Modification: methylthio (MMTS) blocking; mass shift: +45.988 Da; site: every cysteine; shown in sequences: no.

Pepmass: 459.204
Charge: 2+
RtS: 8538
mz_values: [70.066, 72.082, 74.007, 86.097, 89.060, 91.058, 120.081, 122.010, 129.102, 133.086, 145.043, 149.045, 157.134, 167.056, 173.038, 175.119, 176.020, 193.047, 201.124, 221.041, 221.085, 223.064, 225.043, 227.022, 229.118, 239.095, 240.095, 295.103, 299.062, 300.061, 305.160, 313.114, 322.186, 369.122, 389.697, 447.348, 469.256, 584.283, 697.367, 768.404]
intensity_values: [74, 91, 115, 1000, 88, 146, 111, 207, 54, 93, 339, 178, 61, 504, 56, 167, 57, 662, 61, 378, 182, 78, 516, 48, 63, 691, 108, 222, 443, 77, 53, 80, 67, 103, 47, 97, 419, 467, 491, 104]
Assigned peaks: y1 = 175.119; y2 = 322.186; y3 = 469.256; y4 = 584.283; y5 = 697.367; y6 = 768.404; b2 = 221.041; y2-NH3 = 305.160; a1 = 122.010; a2 = 193.047; int. LD-CO = 201.124; int. LD = 229.118; imm. L/I = 86.097; imm. F = 120.081
Match: CALDFFR (confidence 99%)
Molecular formula: C41H60N10O10S2 | Explained intensity: 48% | Cleavages seen: 6 of 6 | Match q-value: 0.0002 | Protein's organism: Homo sapiens | Neutral mass: 916.393 Da | Order taken from the database: none

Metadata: Derived from Homo sapiens. Conditions of this sample: strain: HEK293T; material: cells (anti-FLAG immunoprecipitate); treatment: empty vector control; time: 48 h after transfection; extract: glycine eluate, trypsin digest. The peptides come from proteins digested with trypsin. The instrument in this experiment was Q Exactive; ions were fragmented by HCD.